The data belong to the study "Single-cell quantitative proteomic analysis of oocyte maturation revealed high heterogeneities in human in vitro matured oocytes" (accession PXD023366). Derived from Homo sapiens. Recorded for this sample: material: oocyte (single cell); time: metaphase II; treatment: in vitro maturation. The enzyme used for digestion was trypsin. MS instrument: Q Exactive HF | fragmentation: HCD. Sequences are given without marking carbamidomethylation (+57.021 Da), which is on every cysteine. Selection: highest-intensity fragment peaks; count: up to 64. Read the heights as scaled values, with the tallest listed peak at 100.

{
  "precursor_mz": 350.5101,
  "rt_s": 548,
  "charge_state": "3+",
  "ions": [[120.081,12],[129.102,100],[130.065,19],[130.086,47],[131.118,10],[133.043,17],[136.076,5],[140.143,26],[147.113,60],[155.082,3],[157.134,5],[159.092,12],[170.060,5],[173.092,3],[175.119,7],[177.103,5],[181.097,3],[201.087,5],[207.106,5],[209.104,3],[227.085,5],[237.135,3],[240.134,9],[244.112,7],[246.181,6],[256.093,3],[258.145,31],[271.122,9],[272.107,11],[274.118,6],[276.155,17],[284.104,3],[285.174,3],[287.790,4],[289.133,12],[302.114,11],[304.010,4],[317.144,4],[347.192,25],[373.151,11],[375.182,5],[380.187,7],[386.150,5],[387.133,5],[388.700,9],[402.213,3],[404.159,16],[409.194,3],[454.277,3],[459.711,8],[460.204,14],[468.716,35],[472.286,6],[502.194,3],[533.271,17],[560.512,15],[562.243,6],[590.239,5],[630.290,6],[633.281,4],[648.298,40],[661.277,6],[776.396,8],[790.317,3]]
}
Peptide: LCKDWAEK
ID confidence: almost certain
Mods: only the fixed ones; Elemental formula: C46H72N12O14S; Matched intensity: 69%; From protein: NACHT, LRR and PYD domains-containing protein 5 (NLRP5, P59047); Taxon: Homo sapiens; Order taken from the database: none
Assignments: 129.102 is y(1)-H2O+ | 147.113 is y(1)+ | 130.086 is y(1)-NH3+ | 648.298 is y(5)+ | 468.716 is y(7)++ | 258.145 is y(2)-H2O+ | 347.192 is y(3)+ | 133.043 is C(cam) immonium | 533.271 is y(4)+ | 276.155 is y(2)+ | 404.159 is CKD internal | 460.204 is y(7)-NH3++ | 159.092 is W immonium | 289.133 is CK internal | 373.151 is DWA internal | 302.114 is DW internal | 388.700 is y(6)++ | 459.711 is y(7)-H2O++ | 776.396 is y(6)+ | 380.187 is y(6)-NH3++ | 630.290 is y(5)-H2O+ | 274.118 is b(2)+ | 590.239 is CKDW internal | 201.087 is AE internal | 502.194 is DWAE internal | 173.092 is AE-CO internal | 402.213 is b(3)+